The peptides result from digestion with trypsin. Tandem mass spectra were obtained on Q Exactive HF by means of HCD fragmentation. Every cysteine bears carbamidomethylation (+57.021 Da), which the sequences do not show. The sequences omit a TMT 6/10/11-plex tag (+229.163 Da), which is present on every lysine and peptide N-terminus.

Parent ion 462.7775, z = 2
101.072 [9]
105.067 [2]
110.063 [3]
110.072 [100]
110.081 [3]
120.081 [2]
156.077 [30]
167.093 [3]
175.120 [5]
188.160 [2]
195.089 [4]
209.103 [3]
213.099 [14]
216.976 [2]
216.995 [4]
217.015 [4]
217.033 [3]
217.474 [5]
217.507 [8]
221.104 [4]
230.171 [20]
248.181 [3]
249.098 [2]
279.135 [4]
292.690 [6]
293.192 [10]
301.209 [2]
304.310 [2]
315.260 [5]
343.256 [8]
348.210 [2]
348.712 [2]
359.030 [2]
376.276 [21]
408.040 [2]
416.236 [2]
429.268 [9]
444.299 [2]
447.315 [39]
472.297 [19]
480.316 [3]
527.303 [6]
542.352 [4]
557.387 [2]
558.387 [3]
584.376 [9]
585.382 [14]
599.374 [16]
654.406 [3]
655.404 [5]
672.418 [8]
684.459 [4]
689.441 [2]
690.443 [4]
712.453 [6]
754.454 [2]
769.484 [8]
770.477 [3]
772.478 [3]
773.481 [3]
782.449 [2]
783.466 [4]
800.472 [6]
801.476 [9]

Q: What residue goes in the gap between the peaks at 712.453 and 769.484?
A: Gap 57.031: glycine (G), residue mass 57.021.

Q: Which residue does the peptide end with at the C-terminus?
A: H, histidine.

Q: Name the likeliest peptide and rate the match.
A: AQLGLGH
Confidence in the match: 98%

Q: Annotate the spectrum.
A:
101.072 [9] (Imm-Q)
105.067 [2] (?)
110.063 [3] (?)
110.072 [100] (Imm-H)
110.081 [3] (?)
120.081 [2] (?)
156.077 [30] (y1)
167.093 [3] (?)
175.120 [5] (?)
188.160 [2] (?)
195.089 [4] (y2-H2O)
209.103 [3] (?)
213.099 [14] (y2)
216.976 [2] (?)
216.995 [4] (?)
217.015 [4] (?)
217.033 [3] (?)
217.474 [5] (?)
217.507 [8] (?)
221.104 [4] (?)
230.171 [20] (whole tag)
248.181 [3] (?)
249.098 [2] (?)
279.135 [4] (?)
292.690 [6] (?)
293.192 [10] (?)
301.209 [2] (b1)
304.310 [2] (?)
315.260 [5] (?)
343.256 [8] (?)
348.210 [2] (?)
348.712 [2] (?)
359.030 [2] (?)
376.276 [21] (?)
408.040 [2] (?)
416.236 [2] (?)
429.268 [9] (b2)
444.299 [2] (?)
447.315 [39] (?)
472.297 [19] (?)
480.316 [3] (?)
527.303 [6] (?)
542.352 [4] (b3)
557.387 [2] (?)
558.387 [3] (?)
584.376 [9] (?)
585.382 [14] (?)
599.374 [16] (b4)
654.406 [3] (?)
655.404 [5] (?)
672.418 [8] (?)
684.459 [4] (a5)
689.441 [2] (?)
690.443 [4] (?)
712.453 [6] (b5)
754.454 [2] (?)
769.484 [8] (b6)
770.477 [3] (?)
772.478 [3] (?)
773.481 [3] (?)
782.449 [2] (?)
783.466 [4] (?)
800.472 [6] (?)
801.476 [9] (?)